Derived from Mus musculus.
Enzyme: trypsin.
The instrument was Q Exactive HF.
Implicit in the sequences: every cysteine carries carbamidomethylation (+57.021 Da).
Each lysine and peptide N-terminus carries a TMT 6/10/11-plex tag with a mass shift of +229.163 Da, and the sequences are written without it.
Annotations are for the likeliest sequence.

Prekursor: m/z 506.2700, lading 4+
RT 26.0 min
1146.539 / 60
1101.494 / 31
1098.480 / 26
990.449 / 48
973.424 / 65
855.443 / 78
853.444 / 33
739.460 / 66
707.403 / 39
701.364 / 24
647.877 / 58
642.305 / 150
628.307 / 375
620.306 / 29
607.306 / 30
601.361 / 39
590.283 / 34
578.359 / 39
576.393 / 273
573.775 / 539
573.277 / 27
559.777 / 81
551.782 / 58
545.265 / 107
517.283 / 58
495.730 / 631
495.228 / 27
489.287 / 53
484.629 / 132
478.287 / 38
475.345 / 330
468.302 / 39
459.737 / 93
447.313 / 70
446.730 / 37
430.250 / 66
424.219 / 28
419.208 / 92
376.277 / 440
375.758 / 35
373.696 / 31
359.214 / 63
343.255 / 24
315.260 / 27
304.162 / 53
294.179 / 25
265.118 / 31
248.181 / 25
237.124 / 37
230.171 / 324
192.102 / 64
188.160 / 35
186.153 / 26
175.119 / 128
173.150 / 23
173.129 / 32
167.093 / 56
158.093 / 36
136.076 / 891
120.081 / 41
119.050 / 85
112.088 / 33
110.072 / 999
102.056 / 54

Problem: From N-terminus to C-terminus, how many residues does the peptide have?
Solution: The peptide is 13 residues long.

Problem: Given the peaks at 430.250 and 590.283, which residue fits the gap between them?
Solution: The spacing comes out at 160.033. That corresponds to cysteine (C) with carbamidomethylation, residue mass 160.031.

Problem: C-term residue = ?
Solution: K = lysine.

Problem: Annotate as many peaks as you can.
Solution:
mz,ion
376.277,y1 +K
475.345,y2 +V
576.393,y3 +T
739.460,y4 +Y
359.214,b1 +E
430.250,b2 +A
590.283,b3 +C
373.696,b4²⁺ +R
990.449,b6 +ED
495.730,b6²⁺
545.265,b7²⁺ +V
1146.539,b8 +G
573.775,b8²⁺
642.305,b9²⁺ +H
973.424,b6-NH3
237.124,internal-YT-CO
265.118,internal-YT
102.056,immonium E
110.072,immonium H
112.088,immonium R-NH3
136.076,immonium Y
230.171,tag ion

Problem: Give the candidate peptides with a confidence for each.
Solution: EACREDVGHYTVK
Confidence: confident

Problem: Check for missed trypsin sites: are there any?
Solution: Yes, 1; the enzyme did not cut after R4.

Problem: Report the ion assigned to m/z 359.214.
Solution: The peak at m/z 359.214 is b1: the first residue (E), charge 1+.

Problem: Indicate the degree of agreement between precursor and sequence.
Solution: Against the calculated m/z of 506.2674, the error is +5.1 ppm.

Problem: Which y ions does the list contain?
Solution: y1, y2, y3 and y4.